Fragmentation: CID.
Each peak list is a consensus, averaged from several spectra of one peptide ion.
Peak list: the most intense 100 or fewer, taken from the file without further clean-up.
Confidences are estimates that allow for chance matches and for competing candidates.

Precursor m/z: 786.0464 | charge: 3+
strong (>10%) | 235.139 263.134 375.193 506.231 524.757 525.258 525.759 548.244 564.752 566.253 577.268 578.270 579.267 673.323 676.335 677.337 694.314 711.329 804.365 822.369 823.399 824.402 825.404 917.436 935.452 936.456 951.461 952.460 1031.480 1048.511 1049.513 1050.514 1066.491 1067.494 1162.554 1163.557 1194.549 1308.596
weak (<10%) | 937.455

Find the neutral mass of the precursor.
It comes to 2355.117 Da, via (m/z − 1.00728) × 3.

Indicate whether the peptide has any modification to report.
No reportable modification.

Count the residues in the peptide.
Residues: 20.

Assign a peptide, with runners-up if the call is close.
YVATMQQLMQNPQFVAMAER
Confidence: 0.99
Other candidates: none in contention

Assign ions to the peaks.
m/z 375.193: y3
m/z 506.231: y4
m/z 577.268: y5
m/z 676.335: y6
m/z 823.399: y7
m/z 951.461: y8
m/z 1048.511: y9
m/z 524.757: y9++
m/z 1162.554: y10
m/z 711.329: y12++
m/z 263.134: b2
m/z 566.253: b5
m/z 694.314: b6
m/z 822.369: b7
m/z 935.452: b8
m/z 1066.491: b9
m/z 1194.549: b10
m/z 1308.596: b11
m/z 1031.480: y9-NH3
m/z 548.244: b5-H2O
m/z 804.365: b7-H2O
m/z 917.436: b8-H2O
m/z 235.139: a2
m/z 525.258: y9++ isotope
m/z 525.759: y9++ 2nd isotope
m/z 578.270: y5 isotope
m/z 579.267: y5 2nd isotope
m/z 677.337: y6 isotope
m/z 824.402: y7 isotope
m/z 825.404: y7 2nd isotope
m/z 936.456: b8 isotope
m/z 937.455: b8 2nd isotope
m/z 952.460: y8 isotope
m/z 1049.513: y9 isotope
m/z 1050.514: y9 2nd isotope
m/z 1067.494: b9 isotope
m/z 1163.557: y10 isotope

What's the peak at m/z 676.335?
Identity of m/z 676.335: y6 - the last 6 residues (VAMAER), charge 1+.

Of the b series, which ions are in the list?
b2, b5, b6, b7, b8, b9, b10 and b11.